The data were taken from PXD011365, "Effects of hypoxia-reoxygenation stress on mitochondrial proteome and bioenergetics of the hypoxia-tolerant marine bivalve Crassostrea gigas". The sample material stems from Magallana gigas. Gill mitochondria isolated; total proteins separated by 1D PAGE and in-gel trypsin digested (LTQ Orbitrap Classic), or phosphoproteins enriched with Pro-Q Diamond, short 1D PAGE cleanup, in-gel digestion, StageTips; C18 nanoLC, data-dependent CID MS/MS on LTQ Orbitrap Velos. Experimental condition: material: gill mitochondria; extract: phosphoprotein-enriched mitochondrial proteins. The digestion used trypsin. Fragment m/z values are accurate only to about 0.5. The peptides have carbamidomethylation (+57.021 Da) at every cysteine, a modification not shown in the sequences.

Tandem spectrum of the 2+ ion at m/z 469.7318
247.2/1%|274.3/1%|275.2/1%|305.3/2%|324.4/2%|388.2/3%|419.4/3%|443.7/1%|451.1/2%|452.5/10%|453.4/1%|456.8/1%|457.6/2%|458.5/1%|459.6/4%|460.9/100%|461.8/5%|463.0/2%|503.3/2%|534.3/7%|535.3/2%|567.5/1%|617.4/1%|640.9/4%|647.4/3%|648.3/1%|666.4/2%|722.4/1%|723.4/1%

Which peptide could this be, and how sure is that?
QYLDNSAK 99%

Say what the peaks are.
y4 = 419.4, y5 = 534.3, y6 = 647.4, b3-NH3 = 388.2, p-H2O++ = 460.9, y5 13C = 535.3, y6 13C = 648.3

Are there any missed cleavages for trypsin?
No missed sites.